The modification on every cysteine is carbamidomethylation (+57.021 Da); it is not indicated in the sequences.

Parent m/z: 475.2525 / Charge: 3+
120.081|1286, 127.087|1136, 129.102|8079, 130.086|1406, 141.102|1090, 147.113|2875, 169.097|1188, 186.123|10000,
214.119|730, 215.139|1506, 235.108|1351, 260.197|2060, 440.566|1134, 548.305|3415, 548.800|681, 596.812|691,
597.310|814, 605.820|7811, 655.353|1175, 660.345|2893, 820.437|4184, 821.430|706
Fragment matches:
y1+ 147.113
y2+ 260.197
y7+ 820.437
y9++ 548.305
y10++ 605.820
y11++ 655.353
b2+ 214.119
y1-H2O+ 129.102
y1-NH3+ 130.086
y10-H2O++ 596.812
y10-NH3++ 597.310
a2+ 186.123
F immonium 120.081
Candidates, best first:
  NVDFKTDKESLK (very strong, 99%)
Modifications: none | Calculated mass: 1422.7355 Da | Intensity explained: 79% | Bond coverage: 6 of 11 | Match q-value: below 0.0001 | Species: Pseudomonas putida | Residues whose order the peaks leave open: F4-K5, T6-S10

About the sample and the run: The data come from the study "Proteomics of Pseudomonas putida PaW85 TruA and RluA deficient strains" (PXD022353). Taxon: Pseudomonas putida KT2440. Conditions of this sample: strain: PaW85 (KT2440 isogenic); material: whole cells; genotype: truA deletion; medium: M9 glucose + casamino acids; time: mid-log phase. The enzyme used for digestion was trypsin. Run on LTQ Orbitrap XL.